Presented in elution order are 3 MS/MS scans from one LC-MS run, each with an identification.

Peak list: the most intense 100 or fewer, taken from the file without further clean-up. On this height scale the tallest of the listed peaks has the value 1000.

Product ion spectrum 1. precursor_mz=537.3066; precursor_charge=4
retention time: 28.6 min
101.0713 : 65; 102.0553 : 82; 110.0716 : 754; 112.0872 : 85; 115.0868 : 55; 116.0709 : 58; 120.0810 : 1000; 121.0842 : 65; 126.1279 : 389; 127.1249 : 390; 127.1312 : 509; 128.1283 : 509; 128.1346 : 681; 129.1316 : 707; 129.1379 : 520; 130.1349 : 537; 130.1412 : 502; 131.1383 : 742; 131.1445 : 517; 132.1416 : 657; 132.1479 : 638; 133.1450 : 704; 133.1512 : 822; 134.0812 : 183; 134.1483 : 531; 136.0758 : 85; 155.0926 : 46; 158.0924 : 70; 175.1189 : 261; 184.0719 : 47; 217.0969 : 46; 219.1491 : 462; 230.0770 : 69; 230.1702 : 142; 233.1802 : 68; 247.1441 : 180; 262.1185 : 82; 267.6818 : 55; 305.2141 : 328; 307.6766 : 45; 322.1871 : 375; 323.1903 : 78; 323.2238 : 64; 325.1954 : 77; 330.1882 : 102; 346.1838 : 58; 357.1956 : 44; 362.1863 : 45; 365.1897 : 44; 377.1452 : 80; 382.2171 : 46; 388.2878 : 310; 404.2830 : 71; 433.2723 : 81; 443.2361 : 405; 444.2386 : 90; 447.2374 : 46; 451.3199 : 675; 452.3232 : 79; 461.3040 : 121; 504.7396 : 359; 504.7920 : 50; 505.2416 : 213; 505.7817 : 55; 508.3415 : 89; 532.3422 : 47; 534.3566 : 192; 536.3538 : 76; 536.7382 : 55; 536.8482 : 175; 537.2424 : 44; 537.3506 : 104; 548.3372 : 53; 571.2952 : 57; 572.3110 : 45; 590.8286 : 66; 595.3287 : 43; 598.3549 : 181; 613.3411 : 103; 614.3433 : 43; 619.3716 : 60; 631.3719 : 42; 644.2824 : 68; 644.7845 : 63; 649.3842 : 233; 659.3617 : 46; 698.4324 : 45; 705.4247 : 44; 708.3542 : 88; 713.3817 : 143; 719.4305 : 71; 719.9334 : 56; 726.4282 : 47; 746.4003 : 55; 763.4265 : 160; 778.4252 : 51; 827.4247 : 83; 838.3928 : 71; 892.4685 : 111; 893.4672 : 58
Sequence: [TMTpro]-VGSTENIK[TMTpro]HQPGGGR as its M+1 isotope
Probability correct: 0.99
Calculated mass: 2144.1947 Da
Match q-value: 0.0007
Species: Homo sapiens
Neutral mass: 2145.197 Da (M+1 peak)
Peak identities: Imm-Q at 101.0713, Imm-E at 102.0553, Imm-H at 110.0716, Imm-R-17 at 112.0872, tag reporter at 126.1279, tag reporter at 127.1249, tag reporter at 127.1312, tag reporter at 128.1283, tag reporter at 128.1346, tag reporter at 129.1316, tag reporter at 129.1379, tag reporter at 130.1349, tag reporter at 130.1412, tag reporter at 131.1383, tag reporter at 131.1445, tag reporter at 132.1416, tag reporter at 132.1479, tag reporter at 133.1450, tag reporter at 133.1512, tag reporter at 134.1483, y1-17 at 158.0924, y1 at 175.1189, intact tag at 305.2141, y4 at 346.1838, b1 at 404.2830, y5 at 443.2361, y5 iso1 at 444.2386, b2 at 461.3040, b3 at 548.3372, y6 at 571.2952, b4-18 at 631.3719, b4 at 649.3842, y7 at 708.3542, b8^2 at 719.4305, b8^2 iso1 at 719.9334, b5 at 778.4252, b6 at 892.4685, b6 iso1 at 893.4672

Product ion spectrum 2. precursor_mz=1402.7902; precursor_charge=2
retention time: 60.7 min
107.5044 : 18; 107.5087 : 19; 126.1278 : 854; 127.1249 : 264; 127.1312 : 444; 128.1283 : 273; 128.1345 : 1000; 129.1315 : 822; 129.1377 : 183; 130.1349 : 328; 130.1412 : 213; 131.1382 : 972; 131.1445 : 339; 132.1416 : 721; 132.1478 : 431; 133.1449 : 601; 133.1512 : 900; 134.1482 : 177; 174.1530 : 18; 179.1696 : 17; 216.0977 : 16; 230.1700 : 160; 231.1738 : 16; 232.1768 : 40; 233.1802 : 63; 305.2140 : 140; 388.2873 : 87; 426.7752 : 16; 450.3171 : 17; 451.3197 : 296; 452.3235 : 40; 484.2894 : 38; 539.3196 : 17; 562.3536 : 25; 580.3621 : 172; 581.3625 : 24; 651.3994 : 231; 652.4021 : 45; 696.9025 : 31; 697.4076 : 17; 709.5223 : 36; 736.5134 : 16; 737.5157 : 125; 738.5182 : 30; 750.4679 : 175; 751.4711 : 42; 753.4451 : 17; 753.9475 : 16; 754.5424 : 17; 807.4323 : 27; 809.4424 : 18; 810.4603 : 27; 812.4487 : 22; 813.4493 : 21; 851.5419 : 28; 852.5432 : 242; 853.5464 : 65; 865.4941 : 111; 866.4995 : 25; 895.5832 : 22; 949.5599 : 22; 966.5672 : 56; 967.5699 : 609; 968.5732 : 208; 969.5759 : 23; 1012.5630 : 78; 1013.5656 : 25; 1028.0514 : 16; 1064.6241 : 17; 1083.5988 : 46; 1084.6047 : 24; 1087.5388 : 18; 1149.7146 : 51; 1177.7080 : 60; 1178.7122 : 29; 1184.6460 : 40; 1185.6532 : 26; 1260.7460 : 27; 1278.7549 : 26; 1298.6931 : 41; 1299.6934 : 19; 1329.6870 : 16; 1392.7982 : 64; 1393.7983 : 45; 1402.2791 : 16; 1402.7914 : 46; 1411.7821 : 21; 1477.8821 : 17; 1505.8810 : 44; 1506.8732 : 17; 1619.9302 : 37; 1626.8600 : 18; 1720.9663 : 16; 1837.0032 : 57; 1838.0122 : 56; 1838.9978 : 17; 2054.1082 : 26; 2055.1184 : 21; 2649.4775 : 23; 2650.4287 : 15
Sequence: [TMTpro]-K[TMTpro]DDPLTNLNTAFDVAEK[TMTpro] as its M+1 isotope
Probability correct: 0.99
Calculated mass: 2802.5585 Da
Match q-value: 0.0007
Species: Homo sapiens
Neutral mass: 2803.566 Da (M+1 peak)
Peak identities: tag reporter at 126.1278, tag reporter at 127.1249, tag reporter at 127.1312, tag reporter at 128.1283, tag reporter at 128.1345, tag reporter at 129.1315, tag reporter at 129.1377, tag reporter at 130.1349, tag reporter at 130.1412, tag reporter at 131.1382, tag reporter at 131.1445, tag reporter at 132.1416, tag reporter at 132.1478, tag reporter at 133.1449, tag reporter at 133.1512, tag reporter at 134.1482, internal-TN at 216.0977, intact tag at 305.2140, y1 at 451.3197, y1 iso1 at 452.3235, internal-PLTNL at 539.3196, y2-18 at 562.3536, y2 at 580.3621, y2 iso1 at 581.3625, y3 at 651.3994, y3 iso1 at 652.4021, a1 at 709.5223, b1 at 737.5157, b1 iso1 at 738.5182, y4 at 750.4679, y4 iso1 at 751.4711, b8^2 at 753.4451, b8^2 iso1 at 753.9475, b9^2 at 810.4603, b2 at 852.5432, b2 iso1 at 853.5464, y5 at 865.4941, y5 iso1 at 866.4995, b3-18 at 949.5599, b3 at 967.5699, b3 iso1 at 968.5732, b3 iso2 at 969.5759, y6 at 1012.5630, y6 iso1 at 1013.5656, b4 at 1064.6241, y7 at 1083.5988, y7 iso1 at 1084.6047, a5 at 1149.7146, b5 at 1177.7080, b5 iso1 at 1178.7122, y8 at 1184.6460, y8 iso1 at 1185.6532, b6-18 at 1260.7460, b6 at 1278.7549, y9 at 1298.6931, y9 iso1 at 1299.6934, b7 at 1392.7982, b7 iso1 at 1393.7983, p^2 at 1402.2791, p^2 iso1 at 1402.7914, y10 at 1411.7821, a8 at 1477.8821, b8 at 1505.8810, b8 iso1 at 1506.8732, b9 at 1619.9302, y12 at 1626.8600, b10 at 1720.9663, y14 at 1837.0032, y14 iso1 at 1838.0122, b13 at 2054.1082, b13 iso1 at 2055.1184

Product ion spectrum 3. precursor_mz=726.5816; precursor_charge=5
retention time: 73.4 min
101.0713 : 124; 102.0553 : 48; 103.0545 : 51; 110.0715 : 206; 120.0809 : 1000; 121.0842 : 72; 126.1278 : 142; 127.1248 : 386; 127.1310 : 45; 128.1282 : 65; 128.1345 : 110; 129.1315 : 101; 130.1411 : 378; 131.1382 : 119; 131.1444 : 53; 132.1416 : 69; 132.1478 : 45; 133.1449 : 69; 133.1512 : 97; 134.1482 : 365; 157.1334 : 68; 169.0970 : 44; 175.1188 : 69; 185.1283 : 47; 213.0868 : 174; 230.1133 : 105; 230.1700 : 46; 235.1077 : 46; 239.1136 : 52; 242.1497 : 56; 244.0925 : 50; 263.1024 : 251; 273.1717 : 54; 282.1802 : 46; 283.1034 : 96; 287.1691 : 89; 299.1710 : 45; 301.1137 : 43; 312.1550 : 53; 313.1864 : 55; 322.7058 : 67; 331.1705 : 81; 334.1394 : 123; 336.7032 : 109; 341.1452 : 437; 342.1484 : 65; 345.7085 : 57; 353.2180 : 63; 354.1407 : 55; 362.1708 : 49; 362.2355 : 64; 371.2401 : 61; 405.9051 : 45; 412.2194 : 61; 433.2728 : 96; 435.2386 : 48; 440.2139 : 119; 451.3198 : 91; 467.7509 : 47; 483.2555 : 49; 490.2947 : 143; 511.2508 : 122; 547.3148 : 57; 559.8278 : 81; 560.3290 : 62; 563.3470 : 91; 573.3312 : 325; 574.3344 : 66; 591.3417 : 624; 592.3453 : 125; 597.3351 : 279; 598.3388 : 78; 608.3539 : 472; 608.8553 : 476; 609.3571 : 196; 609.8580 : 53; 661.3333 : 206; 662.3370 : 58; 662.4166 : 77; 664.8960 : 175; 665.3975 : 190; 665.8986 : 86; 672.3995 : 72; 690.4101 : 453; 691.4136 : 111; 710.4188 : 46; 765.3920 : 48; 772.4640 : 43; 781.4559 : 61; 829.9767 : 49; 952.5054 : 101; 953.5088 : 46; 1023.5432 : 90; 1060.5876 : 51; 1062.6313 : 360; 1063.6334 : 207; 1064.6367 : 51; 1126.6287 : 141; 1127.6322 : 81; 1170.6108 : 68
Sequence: [TMTpro]-GAGTVFDAFPDQVAIQLNDTHPALAIPELM[Oxidation]R as its M+1 isotope
Probability correct: 0.90
Calculated mass: 3626.8728 Da
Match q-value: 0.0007
Species: Homo sapiens
Neutral mass: 3627.872 Da (M+1 peak)
Peak identities: Imm-Q at 101.0713, Imm-E at 102.0553, Imm-H at 110.0715, Imm-F at 120.0809, Imm-F iso1 at 121.0842, tag reporter at 126.1278, tag reporter at 127.1248, tag reporter at 127.1310, tag reporter at 128.1282, tag reporter at 128.1345, tag reporter at 129.1315, tag reporter at 130.1411, tag reporter at 131.1382, tag reporter at 131.1444, tag reporter at 132.1416, tag reporter at 132.1478, tag reporter at 133.1449, tag reporter at 133.1512, tag reporter at 134.1482, y1 at 175.1188, internal-AGT at 230.1133, internal-PAL at 282.1802, y5-64^2 at 299.1710, internal-AIQ at 313.1864, y5^2 at 331.1705, internal-FDA at 334.1394, internal-PDQ at 341.1452, internal-PDQ iso1 at 342.1484, internal-PALA at 353.2180, internal-DTH at 354.1407, internal-VFD at 362.1708, b1 at 362.2355, y3-64 at 371.2401, b2 at 433.2728, y3 at 435.2386, internal-PDQV at 440.2139, b3 at 490.2947, internal-PDQVA at 511.2508, a4 at 563.3470, b4-18 at 573.3312, b4-18 iso1 at 574.3344, b4 at 591.3417, b4 iso1 at 592.3453, y5-64 at 597.3351, y5-64 iso1 at 598.3388, y5 at 661.3333, y5 iso1 at 662.3370, a5 at 662.4166, b5-18 at 672.3995, b5 at 690.4101, b5 iso1 at 691.4136, y6-64 at 710.4188, y7-64 at 781.4559, b7 at 952.5054, b7 iso1 at 953.5088, b8 at 1023.5432, y10-64 at 1062.6313, y10-64 iso1 at 1063.6334, y10-64 iso2 at 1064.6367, y10 at 1126.6287, y10 iso1 at 1127.6322, b9 at 1170.6108

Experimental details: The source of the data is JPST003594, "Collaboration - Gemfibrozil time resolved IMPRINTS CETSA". The sample under study is from Homo sapiens. PC3 cells treated with gemfibrozil or DMSO, heat-challenged at several temperatures, soluble proteins digested, TMT16 labelled and pooled per temperature, fractionated offline, analysed on a Q Exactive. Recorded for this sample: strain: PC3; fraction: 12. Enzyme used for proteolysis: trypsin. The instrument was Q Exactive, and the fragmentation method was HCD.